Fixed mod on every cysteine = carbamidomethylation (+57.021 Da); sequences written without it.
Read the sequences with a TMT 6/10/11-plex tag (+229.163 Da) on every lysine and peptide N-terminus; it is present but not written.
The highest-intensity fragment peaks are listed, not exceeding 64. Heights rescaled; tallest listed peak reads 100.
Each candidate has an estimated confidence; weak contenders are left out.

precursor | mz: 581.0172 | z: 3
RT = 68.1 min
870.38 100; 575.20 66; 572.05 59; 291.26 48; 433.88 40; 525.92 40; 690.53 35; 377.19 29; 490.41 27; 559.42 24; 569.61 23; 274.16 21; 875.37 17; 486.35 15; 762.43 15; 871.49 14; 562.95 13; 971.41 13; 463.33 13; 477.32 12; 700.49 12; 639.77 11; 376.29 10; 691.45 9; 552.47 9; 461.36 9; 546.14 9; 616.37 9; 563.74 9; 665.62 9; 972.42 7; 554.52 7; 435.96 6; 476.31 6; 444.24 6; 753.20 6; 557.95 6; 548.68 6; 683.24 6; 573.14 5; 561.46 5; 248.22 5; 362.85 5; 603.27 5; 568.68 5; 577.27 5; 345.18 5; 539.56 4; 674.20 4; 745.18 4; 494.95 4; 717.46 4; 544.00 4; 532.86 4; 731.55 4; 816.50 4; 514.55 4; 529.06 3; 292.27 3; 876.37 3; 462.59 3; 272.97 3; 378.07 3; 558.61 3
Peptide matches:
  TTLAHIIANNSK | 99%
Monoisotopic mass: 1740.0300 Da | Mass error: -0.1 ppm | Protein match: ATPase WRNIP1 (Wrnip1, Q91XU0) | Position in protein: 270-281 | Organism: Mus musculus | Neutral mass: 1740.030 Da
Ions assigned: y1 at 376.29, y2 at 463.33, y3 at 577.27, y4 at 691.45, y5 at 762.43, y7^2 at 494.95, b4 at 616.37, b5^2 at 377.19, b6^2 at 433.88, b7^2 at 490.41, b8^2 at 525.92, b10^2 at 639.77, y3-H2O at 559.42, prec-H2O^3 at 575.20

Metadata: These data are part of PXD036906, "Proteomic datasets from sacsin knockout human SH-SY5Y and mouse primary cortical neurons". Sample organism: Mus musculus. Digestion was done with trypsin. Fragmentation | CID. Fragment tolerance: 0.5 m/z.